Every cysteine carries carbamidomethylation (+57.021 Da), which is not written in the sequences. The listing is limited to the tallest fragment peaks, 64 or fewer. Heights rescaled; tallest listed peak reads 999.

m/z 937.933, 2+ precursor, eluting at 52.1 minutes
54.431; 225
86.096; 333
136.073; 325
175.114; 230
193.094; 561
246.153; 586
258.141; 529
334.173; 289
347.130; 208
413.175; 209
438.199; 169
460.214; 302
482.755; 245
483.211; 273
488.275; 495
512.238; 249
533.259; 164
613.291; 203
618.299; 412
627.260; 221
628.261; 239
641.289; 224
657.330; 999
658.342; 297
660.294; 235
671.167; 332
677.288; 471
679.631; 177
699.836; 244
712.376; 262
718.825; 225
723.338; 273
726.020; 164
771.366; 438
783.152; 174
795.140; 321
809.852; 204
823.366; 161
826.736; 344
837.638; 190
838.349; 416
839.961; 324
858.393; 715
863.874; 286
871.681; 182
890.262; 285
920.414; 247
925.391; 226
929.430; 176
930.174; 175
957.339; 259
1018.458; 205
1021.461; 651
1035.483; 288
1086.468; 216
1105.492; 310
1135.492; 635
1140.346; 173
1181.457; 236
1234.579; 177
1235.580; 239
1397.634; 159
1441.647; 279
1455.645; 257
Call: SLGYGYVNYSNPQDAAR - secure
Formula: C82H119N23O28 | Explained intensity: 40% | Cleavages seen: 10 of 16 | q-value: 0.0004
What each peak is: [(175.114, "y1"), (246.153, "y2"), (657.330, "y6"), (771.366, "y7"), (858.393, "y8"), (1021.461, "y9"), (1135.492, "y10"), (1234.579, "y11"), (1397.634, "y12"), (258.141, "b3"), (641.289, "b6"), (718.825, "y13-H2O++"), (460.214, "b5-H2O"), (1086.468, "b10-H2O"), (613.291, "a6"), (929.430, "precursor-NH3++"), (334.173, "int LGY"), (86.096, "imm(L/I)"), (136.073, "imm(Y)"), (1235.580, "y11 13C")]

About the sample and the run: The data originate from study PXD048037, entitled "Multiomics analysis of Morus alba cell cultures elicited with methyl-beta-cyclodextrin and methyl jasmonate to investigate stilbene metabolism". The sample was sourced from Morus alba. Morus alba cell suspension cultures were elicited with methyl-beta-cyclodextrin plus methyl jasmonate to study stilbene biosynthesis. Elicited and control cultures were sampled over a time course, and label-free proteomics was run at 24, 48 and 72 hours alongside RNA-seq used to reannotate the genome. Sample details: material: suspension culture cells; extract: total protein, phenol extraction, tryptic digest. The digest was prepared with trypsin. The fragmentation method was CID, and the measurements were made on 6550 iFunnel Q-TOF LC/MS.